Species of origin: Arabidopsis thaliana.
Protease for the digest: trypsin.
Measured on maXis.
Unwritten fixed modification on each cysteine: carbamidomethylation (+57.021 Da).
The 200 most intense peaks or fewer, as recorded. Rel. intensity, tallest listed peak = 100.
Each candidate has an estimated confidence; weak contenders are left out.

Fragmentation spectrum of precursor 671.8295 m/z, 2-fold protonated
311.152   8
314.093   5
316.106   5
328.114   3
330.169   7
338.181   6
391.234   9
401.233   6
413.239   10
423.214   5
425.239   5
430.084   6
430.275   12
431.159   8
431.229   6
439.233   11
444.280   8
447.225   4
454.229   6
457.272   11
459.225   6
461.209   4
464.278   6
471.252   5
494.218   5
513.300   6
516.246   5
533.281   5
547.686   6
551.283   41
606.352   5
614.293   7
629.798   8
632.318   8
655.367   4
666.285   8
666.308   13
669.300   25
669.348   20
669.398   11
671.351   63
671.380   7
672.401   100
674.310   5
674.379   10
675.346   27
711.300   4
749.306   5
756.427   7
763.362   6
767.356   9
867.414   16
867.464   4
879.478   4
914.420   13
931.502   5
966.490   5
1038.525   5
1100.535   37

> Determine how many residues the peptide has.
Number of residues: 12.

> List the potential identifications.
IESVFTDPSYGK, confident

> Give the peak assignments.
  330.169 b3
  454.229 y4
  551.283 y5
  666.308 y6
  767.356 y7
  914.420 y8
  1100.535 y10

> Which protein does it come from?
Polyribonucleotide nucleotidyltransferase 2, mitochondrial (PNP2, Q9S7G6), residues 301 to 312 (not unique: other genes encoding it, 1).